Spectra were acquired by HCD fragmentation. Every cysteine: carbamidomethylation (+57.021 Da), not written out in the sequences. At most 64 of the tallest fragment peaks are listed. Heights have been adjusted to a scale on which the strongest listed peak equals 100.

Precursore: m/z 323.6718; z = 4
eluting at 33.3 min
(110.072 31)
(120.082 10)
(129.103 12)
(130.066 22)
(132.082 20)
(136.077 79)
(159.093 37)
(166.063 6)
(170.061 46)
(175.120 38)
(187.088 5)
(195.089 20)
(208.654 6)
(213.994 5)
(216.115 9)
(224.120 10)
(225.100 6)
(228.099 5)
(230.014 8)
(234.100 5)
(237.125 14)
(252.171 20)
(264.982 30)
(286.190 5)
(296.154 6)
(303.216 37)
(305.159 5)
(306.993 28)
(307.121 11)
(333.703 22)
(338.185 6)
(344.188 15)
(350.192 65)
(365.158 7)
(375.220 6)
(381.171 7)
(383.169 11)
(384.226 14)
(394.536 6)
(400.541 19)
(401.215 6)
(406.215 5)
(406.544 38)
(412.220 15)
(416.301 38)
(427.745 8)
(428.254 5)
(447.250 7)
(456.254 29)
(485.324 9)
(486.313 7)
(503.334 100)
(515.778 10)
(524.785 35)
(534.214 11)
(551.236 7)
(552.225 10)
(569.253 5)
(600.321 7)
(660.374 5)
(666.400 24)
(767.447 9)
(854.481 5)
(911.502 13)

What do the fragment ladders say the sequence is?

Precursor m/z = 323.6718, charge = 4+, neutral mass = 1290.658 Da.

y ladder as read from the C-terminus, with water plus a proton (19.018) as the base:
y1 175.120: +156.102 = R
y2 303.216: +128.096 = K
y3 416.301: +113.085 = L/I
y4 503.334: +87.033 = S
y5 666.400: +163.066 = Y
y6 767.447: +101.047 = T
y7 854.481: +87.034 = S
y8 911.502: +57.021 = G
What is left from the last y ion to MH+: 380.16 = an unassigned stretch

Combined: <380.16>GSTYSLKR. These steps give only the mass of each gap. Mass does not tell L from I, so L stands for either.

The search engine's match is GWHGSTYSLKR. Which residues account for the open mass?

GWH weighs 380.160, for the gap of 380.16.
Peptide mass: 1290.647 Da (calculated).

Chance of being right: 99%
Fragment ions: imm. H at 110.072 | imm. Y at 136.077 | imm. W at 159.093 | y(1) at 175.120 | internal HG at 195.089 | y(3)^2 at 208.654 | a(2) at 216.115 | y(4)^2 at 252.171 | y(2)-NH3 at 286.190 | y(2) at 303.216 | y(5)^2 at 333.703 | y(9)^3 at 350.192 | y(6)-H2O^2 at 375.220 | b(3) at 381.171 | internal HGST at 383.169 | y(6)^2 at 384.226 | y(10)^3 at 412.220 | y(3) at 416.301 | y(7)^2 at 427.745 | y(8)-H2O^2 at 447.250 | y(8)^2 at 456.254 | y(4)-H2O at 485.324 | y(4)-NH3 at 486.313 | y(4) at 503.334 | y(9)-H2O^2 at 515.778 | y(9)^2 at 524.785 | y(5) at 666.400 | y(6) at 767.447 | y(7) at 854.481 | y(8) at 911.502